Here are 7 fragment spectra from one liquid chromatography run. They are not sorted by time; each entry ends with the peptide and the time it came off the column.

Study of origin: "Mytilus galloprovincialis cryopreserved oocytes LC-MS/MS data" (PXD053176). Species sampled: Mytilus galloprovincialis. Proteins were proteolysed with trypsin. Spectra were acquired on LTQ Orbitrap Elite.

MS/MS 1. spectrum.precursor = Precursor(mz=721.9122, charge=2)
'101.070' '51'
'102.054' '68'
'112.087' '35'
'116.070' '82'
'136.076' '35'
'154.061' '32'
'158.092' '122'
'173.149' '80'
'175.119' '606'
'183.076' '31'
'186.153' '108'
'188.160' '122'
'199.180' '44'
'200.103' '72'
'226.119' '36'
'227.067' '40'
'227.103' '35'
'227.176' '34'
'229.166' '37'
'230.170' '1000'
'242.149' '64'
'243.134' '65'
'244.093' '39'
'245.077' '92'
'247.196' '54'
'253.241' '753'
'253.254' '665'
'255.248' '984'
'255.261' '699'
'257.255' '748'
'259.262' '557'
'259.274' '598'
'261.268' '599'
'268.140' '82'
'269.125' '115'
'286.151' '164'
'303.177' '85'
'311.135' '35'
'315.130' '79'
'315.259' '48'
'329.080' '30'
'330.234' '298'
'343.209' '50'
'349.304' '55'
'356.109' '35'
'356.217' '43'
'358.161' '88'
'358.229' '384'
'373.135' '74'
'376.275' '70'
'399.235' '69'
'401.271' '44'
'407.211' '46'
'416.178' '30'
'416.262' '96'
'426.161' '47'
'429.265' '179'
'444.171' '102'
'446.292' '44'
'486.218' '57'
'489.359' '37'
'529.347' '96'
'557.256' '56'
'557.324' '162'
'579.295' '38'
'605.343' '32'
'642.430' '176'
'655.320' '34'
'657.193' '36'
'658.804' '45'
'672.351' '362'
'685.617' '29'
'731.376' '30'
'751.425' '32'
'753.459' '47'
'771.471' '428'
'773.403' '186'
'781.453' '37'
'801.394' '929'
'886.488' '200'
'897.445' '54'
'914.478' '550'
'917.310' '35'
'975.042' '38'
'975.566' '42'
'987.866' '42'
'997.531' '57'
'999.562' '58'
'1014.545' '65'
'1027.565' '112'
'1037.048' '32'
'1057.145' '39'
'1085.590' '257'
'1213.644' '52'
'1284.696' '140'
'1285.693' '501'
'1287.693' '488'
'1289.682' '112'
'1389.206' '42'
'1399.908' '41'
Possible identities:
1. [TMT6plex]-QAQDELLLQR (99%)
Fragment assignments:
- 101.070: Q immonium
- 102.054: E immonium
- 112.087: R-NH3 immonium
- 158.092: y1-NH3
- 175.119: y1
- 230.170: intact tag
- 286.151: y2-NH3
- 303.177: y2
- 315.130: internal-AQD
- 330.234: a1
- 356.217: internal-ELL
- 358.161: internal-DEL
- 358.229: b1
- 373.135: internal-QDE
- 399.235: y3-NH3
- 401.271: a2
- 416.262: y3
- 429.265: b2
- 444.171: internal-AQDE
- 486.218: internal-QDEL
- 529.347: y4
- 557.324: b3
- 642.430: y5
- 655.320: b4-NH3
- 672.351: b4
- 753.459: y6-H2O
- 771.471: y6
- 773.403: a5
- 801.394: b5
- 886.488: a6
- 897.445: b6-NH3
- 914.478: b6
- 997.531: y8-NH3
- 999.562: a7
- 1027.565: b7
- 1085.590: y9
Eluted at 97.8 min

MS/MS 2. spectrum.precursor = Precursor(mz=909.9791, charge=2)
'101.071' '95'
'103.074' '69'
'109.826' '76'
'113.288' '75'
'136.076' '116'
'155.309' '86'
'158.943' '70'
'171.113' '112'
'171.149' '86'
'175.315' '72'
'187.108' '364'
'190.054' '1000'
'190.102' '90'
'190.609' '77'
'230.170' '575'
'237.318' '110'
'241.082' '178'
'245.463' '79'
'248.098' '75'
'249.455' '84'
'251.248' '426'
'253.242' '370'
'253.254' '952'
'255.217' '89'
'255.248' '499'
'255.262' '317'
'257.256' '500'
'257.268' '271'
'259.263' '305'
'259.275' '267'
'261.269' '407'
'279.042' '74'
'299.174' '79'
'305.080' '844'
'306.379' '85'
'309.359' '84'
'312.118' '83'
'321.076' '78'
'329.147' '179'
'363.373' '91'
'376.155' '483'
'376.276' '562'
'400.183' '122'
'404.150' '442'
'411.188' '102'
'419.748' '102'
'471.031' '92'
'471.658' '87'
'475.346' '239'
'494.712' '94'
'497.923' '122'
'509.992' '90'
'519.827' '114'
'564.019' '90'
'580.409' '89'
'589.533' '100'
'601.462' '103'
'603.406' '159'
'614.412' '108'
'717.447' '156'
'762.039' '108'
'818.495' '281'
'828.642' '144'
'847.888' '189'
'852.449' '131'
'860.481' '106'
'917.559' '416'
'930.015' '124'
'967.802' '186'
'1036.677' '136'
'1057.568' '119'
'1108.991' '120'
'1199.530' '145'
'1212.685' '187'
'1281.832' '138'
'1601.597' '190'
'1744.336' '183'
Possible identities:
1. [Acetyl]-M[Oxidation]DVAEQAVVTNQVK[TMT6plex] (99%)
Fragment assignments:
- 101.071: Q immonium
- 190.054: b1
- 230.170: intact tag
- 241.082: b2-CH4SO
- 299.174: internal-QAV
- 305.080: b2
- 329.147: internal-AEQ
- 376.155: a3
- 376.276: y1
- 400.183: internal-AEQA
- 404.150: b3
- 411.188: b4-CH4SO
- 475.346: y2
- 603.406: y3
- 717.447: y4
- 818.495: y5
- 917.559: y6
- 1199.530: b11-NH3
Eluted at 116.0 min

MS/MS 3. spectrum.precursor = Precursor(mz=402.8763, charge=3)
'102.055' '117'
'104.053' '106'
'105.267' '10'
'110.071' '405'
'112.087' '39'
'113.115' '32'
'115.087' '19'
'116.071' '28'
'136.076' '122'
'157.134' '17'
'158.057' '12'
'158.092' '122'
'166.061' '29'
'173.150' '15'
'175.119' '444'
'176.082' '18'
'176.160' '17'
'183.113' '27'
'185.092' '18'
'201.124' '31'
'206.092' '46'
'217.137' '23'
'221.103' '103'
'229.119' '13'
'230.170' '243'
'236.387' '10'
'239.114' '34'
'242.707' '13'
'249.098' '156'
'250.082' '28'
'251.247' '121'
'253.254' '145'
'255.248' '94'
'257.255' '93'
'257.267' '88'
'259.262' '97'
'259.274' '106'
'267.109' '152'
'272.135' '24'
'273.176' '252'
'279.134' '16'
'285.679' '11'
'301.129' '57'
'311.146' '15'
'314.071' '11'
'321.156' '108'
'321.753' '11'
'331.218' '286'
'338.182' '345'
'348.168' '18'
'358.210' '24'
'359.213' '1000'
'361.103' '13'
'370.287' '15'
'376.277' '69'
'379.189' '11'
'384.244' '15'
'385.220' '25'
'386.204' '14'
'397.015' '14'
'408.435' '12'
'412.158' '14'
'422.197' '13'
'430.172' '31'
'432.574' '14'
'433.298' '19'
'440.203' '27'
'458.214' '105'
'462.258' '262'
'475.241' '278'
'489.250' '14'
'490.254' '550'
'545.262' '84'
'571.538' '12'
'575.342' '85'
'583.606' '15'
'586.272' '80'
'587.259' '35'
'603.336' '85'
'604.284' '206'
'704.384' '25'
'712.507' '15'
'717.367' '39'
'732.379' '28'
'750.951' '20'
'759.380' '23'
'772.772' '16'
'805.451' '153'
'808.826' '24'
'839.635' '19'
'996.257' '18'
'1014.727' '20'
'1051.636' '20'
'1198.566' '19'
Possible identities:
1. [TMT6plex]-EMIEHYR (99%)
Fragment assignments:
- 102.055: E immonium
- 104.053: M immonium
- 110.071: H immonium
- 112.087: R-NH3 immonium
- 136.076: Y immonium
- 158.092: y1-NH3
- 175.119: y1
- 230.170: intact tag
- 239.114: internal-EH-CO
- 249.098: internal-EH-H2O
- 267.109: internal-EH
- 301.129: internal-HY
- 321.156: y2-NH3
- 331.218: a1
- 338.182: y2
- 359.213: b1
- 412.158: internal-EHY-H2O
- 430.172: internal-EHY
- 458.214: y3-NH3
- 462.258: a2
- 475.241: y3
- 490.254: b2
- 575.342: a3
- 586.272: y4-H2O
- 587.259: y4-NH3
- 603.336: b3
- 604.284: y4
- 704.384: a4
- 717.367: y5
- 732.379: b4
Eluted at 63.4 min

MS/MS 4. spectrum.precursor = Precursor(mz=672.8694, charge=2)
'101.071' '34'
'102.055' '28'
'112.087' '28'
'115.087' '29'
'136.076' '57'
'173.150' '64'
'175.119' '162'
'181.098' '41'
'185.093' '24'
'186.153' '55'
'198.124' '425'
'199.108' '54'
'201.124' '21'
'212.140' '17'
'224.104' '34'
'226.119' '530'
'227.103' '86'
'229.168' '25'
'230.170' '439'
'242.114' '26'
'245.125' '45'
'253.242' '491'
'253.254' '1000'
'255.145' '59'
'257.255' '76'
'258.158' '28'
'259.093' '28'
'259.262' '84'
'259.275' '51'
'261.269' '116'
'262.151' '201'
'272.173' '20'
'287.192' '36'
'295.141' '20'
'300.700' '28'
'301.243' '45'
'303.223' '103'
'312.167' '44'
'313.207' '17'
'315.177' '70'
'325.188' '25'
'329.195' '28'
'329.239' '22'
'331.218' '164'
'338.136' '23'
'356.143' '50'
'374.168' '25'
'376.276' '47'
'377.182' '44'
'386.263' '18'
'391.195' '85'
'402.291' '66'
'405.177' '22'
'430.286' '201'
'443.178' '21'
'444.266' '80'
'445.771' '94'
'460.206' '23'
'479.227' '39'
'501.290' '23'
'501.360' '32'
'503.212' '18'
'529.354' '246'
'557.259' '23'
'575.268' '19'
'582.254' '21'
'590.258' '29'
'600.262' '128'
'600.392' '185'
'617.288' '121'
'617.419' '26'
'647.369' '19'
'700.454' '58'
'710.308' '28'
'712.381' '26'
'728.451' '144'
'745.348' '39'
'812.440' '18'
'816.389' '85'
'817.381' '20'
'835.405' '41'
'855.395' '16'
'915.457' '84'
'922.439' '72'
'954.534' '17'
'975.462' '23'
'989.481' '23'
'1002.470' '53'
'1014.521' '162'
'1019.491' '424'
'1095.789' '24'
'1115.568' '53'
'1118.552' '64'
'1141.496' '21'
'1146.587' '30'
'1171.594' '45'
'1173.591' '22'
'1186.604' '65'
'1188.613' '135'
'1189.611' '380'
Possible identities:
1. [TMT6plex]-TVVAQPEESR (99%)
Fragment assignments:
- 101.071: Q immonium
- 102.055: E immonium
- 112.087: R-NH3 immonium
- 175.119: y1
- 230.170: intact tag
- 245.125: y2-NH3
- 262.151: y2
- 303.223: a1
- 331.218: b1
- 338.136: internal-PEE-H2O
- 356.143: internal-PEE
- 374.168: y3-NH3
- 391.195: y3
- 402.291: a2
- 430.286: b2
- 443.178: internal-PEES
- 501.360: a3
- 503.212: y4-NH3
- 529.354: b3
- 600.262: y5-NH3
- 600.392: b4
- 617.288: y5
- 700.454: a5
- 728.451: b5
- 745.348: y6
- 816.389: y7
- 915.457: y8
- 1014.521: y9
Eluted at 61.7 min

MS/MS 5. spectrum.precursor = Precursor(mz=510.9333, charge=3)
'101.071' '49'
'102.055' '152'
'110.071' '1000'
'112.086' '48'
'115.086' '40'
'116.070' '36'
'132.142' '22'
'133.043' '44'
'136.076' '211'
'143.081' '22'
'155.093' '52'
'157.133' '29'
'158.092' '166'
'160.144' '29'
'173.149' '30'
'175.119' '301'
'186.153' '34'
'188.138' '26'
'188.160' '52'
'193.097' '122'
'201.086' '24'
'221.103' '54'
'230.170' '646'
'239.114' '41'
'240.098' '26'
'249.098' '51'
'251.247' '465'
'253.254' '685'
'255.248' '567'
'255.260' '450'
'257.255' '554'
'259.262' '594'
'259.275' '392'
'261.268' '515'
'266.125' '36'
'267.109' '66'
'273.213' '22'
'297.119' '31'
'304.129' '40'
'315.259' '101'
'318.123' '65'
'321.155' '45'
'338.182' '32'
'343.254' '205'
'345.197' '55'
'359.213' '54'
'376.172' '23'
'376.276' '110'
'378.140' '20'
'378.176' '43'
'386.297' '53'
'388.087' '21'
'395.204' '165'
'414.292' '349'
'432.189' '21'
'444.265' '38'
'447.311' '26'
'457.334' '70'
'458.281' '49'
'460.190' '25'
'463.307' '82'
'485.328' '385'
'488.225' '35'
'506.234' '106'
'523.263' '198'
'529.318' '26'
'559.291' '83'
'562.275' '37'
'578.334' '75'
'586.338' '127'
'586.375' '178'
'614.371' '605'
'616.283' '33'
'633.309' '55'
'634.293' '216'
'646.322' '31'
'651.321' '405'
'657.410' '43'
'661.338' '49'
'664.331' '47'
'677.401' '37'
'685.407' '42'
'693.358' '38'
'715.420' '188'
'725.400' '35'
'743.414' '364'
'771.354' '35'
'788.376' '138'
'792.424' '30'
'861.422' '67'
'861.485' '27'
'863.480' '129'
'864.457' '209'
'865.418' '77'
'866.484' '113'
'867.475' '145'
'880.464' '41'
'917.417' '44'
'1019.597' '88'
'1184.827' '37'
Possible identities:
1. [TMT6plex]-LAAEEHQQGYR (99%)
Fragment assignments:
- 101.071: Q immonium
- 102.055: E immonium
- 110.071: H immonium
- 112.086: R-NH3 immonium
- 136.076: Y immonium
- 158.092: y1-NH3
- 175.119: y1
- 230.170: intact tag
- 315.259: a1
- 321.155: y2-NH3
- 338.182: y2
- 343.254: b1
- 378.176: y3-NH3
- 386.297: a2
- 395.204: y3
- 414.292: b2
- 457.334: a3
- 485.328: b3
- 506.234: y4-NH3
- 523.263: y4
- 586.375: a4
- 614.371: b4
- 634.293: y5-NH3
- 651.321: y5
- 715.420: a5
- 725.400: b5-H2O
- 743.414: b5
- 771.354: y6-NH3
- 788.376: y6
- 917.417: y7
Eluted at 55.2 min

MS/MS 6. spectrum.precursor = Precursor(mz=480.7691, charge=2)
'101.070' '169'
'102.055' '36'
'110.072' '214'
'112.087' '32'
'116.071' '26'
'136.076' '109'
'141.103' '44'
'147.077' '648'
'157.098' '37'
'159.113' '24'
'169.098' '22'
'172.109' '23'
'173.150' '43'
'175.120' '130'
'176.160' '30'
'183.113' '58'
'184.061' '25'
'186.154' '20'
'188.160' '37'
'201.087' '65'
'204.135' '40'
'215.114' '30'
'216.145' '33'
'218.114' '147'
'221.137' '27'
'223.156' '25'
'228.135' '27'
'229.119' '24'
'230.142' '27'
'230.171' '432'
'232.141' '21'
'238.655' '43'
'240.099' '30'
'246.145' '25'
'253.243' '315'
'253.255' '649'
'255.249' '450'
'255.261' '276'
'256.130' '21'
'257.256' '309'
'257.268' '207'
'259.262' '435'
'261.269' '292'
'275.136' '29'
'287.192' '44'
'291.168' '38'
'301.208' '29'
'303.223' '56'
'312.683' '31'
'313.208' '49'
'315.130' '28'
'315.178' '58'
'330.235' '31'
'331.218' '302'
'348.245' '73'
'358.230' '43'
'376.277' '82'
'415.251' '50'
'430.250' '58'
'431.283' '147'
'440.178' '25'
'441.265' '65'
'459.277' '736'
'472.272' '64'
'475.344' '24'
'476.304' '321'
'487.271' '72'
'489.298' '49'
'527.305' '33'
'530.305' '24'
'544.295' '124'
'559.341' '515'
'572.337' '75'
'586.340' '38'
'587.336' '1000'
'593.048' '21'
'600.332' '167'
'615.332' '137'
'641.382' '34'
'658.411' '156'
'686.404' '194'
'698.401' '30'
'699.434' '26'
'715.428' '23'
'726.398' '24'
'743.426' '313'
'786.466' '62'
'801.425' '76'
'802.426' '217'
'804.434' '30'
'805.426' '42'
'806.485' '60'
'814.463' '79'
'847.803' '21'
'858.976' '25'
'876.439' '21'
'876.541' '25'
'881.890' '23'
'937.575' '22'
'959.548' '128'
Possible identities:
1. [TMT6plex]-TQQVGAQ (98%)
Fragment assignments:
- 101.070: Q immonium
- 147.077: y1
- 201.087: y2-NH3
- 218.114: y2
- 228.135: internal-VGA
- 230.171: intact tag
- 275.136: y3
- 303.223: a1
- 331.218: b1
- 431.283: a2
- 441.265: b2-H2O
- 459.277: b2
- 559.341: a3
- 587.336: b3
- 658.411: a4
- 686.404: b4
- 715.428: a5
- 726.398: b5-NH3
- 743.426: b5
- 786.466: a6
- 814.463: b6
Eluted at 49.5 min

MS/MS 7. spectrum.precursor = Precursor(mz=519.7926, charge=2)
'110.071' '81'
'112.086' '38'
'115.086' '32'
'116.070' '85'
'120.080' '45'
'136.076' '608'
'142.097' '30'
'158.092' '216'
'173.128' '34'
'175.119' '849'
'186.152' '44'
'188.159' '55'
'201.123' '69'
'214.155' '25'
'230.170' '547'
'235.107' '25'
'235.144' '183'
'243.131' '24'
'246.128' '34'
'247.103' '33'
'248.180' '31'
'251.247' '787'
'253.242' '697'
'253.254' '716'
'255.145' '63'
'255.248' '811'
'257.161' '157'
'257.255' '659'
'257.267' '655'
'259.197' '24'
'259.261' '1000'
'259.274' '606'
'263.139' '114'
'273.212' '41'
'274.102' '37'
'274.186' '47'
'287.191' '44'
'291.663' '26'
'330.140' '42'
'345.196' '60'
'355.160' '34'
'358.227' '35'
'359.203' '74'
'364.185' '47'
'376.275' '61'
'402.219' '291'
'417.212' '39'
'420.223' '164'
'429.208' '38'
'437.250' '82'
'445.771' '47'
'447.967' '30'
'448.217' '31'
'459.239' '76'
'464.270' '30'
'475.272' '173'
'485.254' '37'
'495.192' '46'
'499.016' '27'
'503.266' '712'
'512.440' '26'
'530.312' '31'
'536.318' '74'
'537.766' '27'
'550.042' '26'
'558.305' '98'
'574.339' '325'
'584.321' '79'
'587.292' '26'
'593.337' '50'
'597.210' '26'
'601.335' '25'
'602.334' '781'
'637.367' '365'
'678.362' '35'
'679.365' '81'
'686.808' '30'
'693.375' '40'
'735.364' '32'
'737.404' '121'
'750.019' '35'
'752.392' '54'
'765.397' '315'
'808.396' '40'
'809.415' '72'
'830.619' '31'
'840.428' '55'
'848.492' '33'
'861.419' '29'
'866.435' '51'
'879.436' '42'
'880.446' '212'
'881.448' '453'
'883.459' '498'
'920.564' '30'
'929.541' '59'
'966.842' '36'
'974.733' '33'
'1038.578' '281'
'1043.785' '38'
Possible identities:
1. [TMT6plex]-GDTVYVR (99%)
Fragment assignments:
- 112.086: R-NH3 immonium
- 136.076: Y immonium
- 158.092: y1-NH3
- 175.119: y1
- 230.170: intact tag
- 257.161: y2-NH3
- 259.197: a1
- 274.186: y2
- 287.191: b1
- 364.185: internal-TVY
- 402.219: b2
- 420.223: y3-NH3
- 437.250: y3
- 475.272: a3
- 485.254: b3-H2O
- 503.266: b3
- 536.318: y4
- 574.339: a4
- 584.321: b4-H2O
- 602.334: b4
- 637.367: y5
- 735.364: y6-NH3
- 737.404: a5
- 752.392: y6
- 765.397: b5
- 1038.578: p
Eluted at 64.2 min